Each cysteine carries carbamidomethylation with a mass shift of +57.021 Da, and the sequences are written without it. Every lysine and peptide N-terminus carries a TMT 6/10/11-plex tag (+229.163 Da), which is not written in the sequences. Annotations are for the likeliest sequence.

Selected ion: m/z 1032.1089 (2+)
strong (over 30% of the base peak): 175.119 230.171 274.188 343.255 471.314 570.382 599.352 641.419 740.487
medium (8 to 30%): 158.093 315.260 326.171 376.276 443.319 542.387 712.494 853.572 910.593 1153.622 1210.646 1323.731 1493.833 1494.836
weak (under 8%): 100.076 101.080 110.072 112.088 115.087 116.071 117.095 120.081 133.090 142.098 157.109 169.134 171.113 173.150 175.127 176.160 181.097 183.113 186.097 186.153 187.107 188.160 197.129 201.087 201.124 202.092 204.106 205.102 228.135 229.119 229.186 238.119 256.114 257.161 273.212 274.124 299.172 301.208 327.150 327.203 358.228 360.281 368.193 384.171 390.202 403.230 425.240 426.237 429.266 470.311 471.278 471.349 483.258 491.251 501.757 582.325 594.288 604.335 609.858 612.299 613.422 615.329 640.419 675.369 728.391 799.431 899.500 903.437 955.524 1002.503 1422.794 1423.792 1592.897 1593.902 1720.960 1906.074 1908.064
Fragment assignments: 175.12 = y1 +R; 274.19 = y2 +V; 403.23 = y3 +E; 599.35 = y5 +PV; 728.39 = y6 +E; 799.43 = y7 +A; 955.52 = y9 +GV; 1153.62 = y11 +PT; 1210.65 = y12 +G; 1323.73 = y13 +L; 1422.79 = y14 +V; 1493.83 = y15 +A; 1592.90 = y16 +V; 1720.96 = y17 +Q; 343.26 = b1 +L; 471.31 = b2 +Q; 570.38 = b3 +V; 641.42 = b4 +A; 740.49 = b5 +V; 853.57 = b6 +L; 910.59 = b7 +G; 157.11 = y1-H2O; 158.09 = y1-NH3; 257.16 = y2-NH3; 582.33 = y5-NH3; 315.26 = a1; 443.32 = a2; 542.39 = a3; 613.42 = a4; 712.49 = a5; 169.13 = int(PV-CO); 171.11 = int(VA); 197.13 = int(PV); 201.09 = int(AE); 201.12 = int(VE-CO); 228.14 = int(QV); 229.12 = int(VE); 299.17 = int(QVA); 326.17 = int(EPV); 425.24 = int(PVEV); 426.24 = int(PTGVA); 112.09 = R-NH3 immonium; 230.17 = intact tag; 1423.79 = y14+i; 1494.84 = y15+i; 1593.90 = y16+i
Suggested sequence: LQVAVLGPTGVAEPVEVR
How sure: 0.99
Close rivals: -
Modifications: only the fixed ones
Theoretical neutral mass: 2062.1989 Da
Explained intensity: 83%
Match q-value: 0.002
Organism: Mus musculus
Measured neutral mass: 2062.203 Da
Specificity: one end was not made by the enzyme
Residues whose order the peaks leave open: P8-T9, G10-V11, P14-V15

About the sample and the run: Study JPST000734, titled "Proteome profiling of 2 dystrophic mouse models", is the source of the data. Species: Mus musculus. Experimental condition: strain: C57BL/6 background; material: tibialis anterior muscle; health: mixed: healthy and Duchenne muscular dystrophy models; time: 16 weeks of age; multiplexed genotypes: wild type, mdx, mdx52 (3 mice each); fraction: IEF fraction 56. The proteins were cleaved with trypsin. Measured on Q Exactive (HCD).